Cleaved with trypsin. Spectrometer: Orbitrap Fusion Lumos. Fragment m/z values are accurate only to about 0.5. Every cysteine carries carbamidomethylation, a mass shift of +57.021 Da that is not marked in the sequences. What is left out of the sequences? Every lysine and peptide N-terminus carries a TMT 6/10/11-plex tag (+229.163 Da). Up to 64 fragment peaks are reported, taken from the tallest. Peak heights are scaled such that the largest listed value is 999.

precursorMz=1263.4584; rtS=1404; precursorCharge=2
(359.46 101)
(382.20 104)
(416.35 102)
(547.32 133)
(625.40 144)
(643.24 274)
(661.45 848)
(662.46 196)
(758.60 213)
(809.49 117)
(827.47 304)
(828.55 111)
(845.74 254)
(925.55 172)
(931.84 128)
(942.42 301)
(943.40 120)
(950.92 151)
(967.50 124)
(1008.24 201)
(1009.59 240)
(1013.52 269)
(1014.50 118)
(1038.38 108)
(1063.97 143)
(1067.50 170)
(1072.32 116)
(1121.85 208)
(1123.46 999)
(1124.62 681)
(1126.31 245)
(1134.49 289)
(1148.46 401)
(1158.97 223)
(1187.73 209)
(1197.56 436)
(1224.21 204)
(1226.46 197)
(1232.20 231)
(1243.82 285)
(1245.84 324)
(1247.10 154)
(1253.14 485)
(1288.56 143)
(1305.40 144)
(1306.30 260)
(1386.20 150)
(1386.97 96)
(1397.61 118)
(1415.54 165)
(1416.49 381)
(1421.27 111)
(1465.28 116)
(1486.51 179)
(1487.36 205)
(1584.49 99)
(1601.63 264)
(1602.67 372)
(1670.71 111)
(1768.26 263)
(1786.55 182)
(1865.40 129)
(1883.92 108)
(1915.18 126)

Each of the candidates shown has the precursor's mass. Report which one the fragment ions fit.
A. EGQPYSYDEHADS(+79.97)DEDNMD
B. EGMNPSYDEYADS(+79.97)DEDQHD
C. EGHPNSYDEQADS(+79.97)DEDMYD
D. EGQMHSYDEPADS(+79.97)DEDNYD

Choice B (EGMNPSYDEYADS(+79.97)DEDQHD). Matched fragment ions of the b and y series: 3 for A, 16 for B, 5 for C and 4 for D.

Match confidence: very strong
Identified fragments:
m/z 359.46: b1
m/z 382.20: y3-NH3
m/z 416.35: b2
m/z 547.32: b3
m/z 643.24: y5
m/z 661.45: b4
m/z 662.46: b4 isotope
m/z 827.47: b6-H2O or y7-H3PO4
m/z 942.42: y8-H3PO4
m/z 943.40: y8-H3PO4 isotope
m/z 1008.24: b7
m/z 1013.52: y9-H3PO4
m/z 1014.50: y9-H3PO4 isotope
m/z 1123.46: b8
m/z 1124.62: b8 isotope
m/z 1305.40: y11-H3PO4
m/z 1397.61: b10-H2O
m/z 1415.54: b10
m/z 1486.51: b11
m/z 1487.36: b11 isotope
m/z 1601.63: b12
m/z 1670.71: b13-H3PO4 or y14-H3PO4
m/z 1883.92: b14